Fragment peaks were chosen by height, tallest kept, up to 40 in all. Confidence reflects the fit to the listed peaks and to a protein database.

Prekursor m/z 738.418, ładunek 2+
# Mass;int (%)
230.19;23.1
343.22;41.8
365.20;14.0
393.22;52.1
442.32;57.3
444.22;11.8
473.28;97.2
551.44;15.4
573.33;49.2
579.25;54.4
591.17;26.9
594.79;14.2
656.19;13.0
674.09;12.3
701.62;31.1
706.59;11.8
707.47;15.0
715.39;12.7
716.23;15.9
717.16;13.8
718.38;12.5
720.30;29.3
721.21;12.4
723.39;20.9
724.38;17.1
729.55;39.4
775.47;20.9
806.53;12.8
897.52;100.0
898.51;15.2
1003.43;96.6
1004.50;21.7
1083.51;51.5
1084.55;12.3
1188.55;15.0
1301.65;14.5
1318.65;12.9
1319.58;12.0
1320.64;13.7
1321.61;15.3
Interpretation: (tmt)-YWPVLDNALR [99%]
Mods: a TMT 6/10/11-plex tag on the N-terminus; Intensity explained: 54%; Bond coverage: 6 of 9; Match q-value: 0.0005; Source protein: 5'-3' exonuclease PLD4 (Pld4, Q8BG07); Stretches of unproven order: P3-V4, L5-D6, N7-A8
Fragment assignments: y4+ 473.28, y8+ 897.52, y9+ 1083.51, b1+ 393.22, b2+ 579.25, b4+ 775.47, b6+ 1003.43, b8+ 1188.55, b9+ 1301.65, a1+ 365.20, parent-H2O++ 729.55, y8+ isotope 898.51, b6+ isotope 1004.50, y9+ isotope 1084.55

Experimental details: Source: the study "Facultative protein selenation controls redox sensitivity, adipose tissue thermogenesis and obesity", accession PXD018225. Sample species: Mus musculus. Proteins were proteolysed with trypsin. Mass spectrometer LTQ Orbitrap Velos, fragmentation CID. Fragment m/z values are accurate only to about 0.5.